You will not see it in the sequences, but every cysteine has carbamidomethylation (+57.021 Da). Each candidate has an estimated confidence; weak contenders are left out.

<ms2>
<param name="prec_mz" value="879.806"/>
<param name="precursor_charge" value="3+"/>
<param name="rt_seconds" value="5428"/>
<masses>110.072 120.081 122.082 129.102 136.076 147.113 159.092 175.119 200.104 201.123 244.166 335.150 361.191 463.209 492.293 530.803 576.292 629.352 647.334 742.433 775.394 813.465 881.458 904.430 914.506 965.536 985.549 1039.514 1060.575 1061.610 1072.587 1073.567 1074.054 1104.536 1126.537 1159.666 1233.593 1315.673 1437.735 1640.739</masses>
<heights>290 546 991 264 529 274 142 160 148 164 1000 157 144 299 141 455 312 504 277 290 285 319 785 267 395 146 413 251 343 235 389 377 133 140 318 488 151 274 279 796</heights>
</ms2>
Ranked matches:
1) TLNRPFLFAVYDQSATALHFLGR	0.99
PTMs: none | Theoretical neutral mass: 2636.3863 Da | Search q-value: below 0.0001 | From protein: Angiotensinogen (AGT, P01019) | Species: Homo sapiens | Precursor neutral mass: 2636.396 Da | Peptide ends: one end was not made by the enzyme | Order not shown by the fragments: T1-A9, F20-G22
Identified fragments: 110.072 = imm(H); 120.081 = imm(F); 136.076 = imm(Y); 175.119 = y(1); 492.293 = y(4); 530.803 = b(9)^2; 629.352 = y(5); 742.433 = y(6); 813.465 = y(7); 914.506 = y(8); 985.549 = y(9); 1060.575 = b(9); 1072.587 = y(10); 1073.567 = b(19)^2; 1159.666 = b(10); 1315.673 = y(12); 1437.735 = b(12)

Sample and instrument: Organism of origin: Homo sapiens. The digestion used trypsin. Fragmentation: HCD; instrument: Q Exactive.